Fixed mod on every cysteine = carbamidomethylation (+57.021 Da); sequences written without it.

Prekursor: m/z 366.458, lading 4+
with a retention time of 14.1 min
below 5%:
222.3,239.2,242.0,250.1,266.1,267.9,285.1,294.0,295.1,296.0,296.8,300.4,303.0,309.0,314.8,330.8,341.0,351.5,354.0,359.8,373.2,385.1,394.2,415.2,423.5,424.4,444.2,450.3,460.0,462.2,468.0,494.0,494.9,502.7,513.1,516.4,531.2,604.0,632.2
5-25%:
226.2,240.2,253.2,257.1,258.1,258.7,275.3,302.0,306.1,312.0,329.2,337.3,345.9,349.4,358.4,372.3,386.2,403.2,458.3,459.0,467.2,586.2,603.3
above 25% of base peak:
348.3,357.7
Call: KKPQHVQSASPQK
Reliability: firm
Modifications: none
Monoisotopic mass: 1461.8052 Da
Intensity explained: 18%
Bonds covered: 3 of 12
From protein: Membrane protein YqfB (yqfB, P54467)
Order not shown by the fragments: P3-S10, Q12-K13
Interpreted peaks:
m/z 240.2: b2-NH3 or b6+++
m/z 257.1: b2
m/z 258.1: y2-NH3
m/z 275.3: y2
m/z 372.3: y3
m/z 459.0: y4 or b8-NH3++

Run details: Species: Bacillus subtilis subsp. subtilis NCIB 3610 = ATCC 6051 = DSM 10. Proteins were cut into peptides with trypsin. Fragmentation used: HCD. Fragment tolerance: 0.5 m/z.